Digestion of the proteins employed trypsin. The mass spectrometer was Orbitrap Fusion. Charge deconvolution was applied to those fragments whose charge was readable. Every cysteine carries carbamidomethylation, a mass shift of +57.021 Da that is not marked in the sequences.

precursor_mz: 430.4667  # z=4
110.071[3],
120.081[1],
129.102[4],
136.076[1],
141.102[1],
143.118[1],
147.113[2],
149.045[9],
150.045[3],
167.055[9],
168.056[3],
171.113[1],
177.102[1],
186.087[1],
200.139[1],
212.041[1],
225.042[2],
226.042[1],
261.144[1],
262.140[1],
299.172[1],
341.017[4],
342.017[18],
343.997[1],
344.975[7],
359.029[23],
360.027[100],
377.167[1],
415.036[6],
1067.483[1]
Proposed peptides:
1. NIVHGINHTDIGADDK (confidence 0.90)
Modified residues: none
Formula: C72H115N23O26
Bonds covered: 4 of 15
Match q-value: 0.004
Observed mass: 1717.838 Da
Explained peaks: 110.071 -> H immonium | 129.102 -> y1-H2O | 147.113 -> y1 | 200.139 -> a2 | 261.144 -> b5 2+ | 262.140 -> y2 | 377.167 -> y3 | 1067.483 -> y10-H2O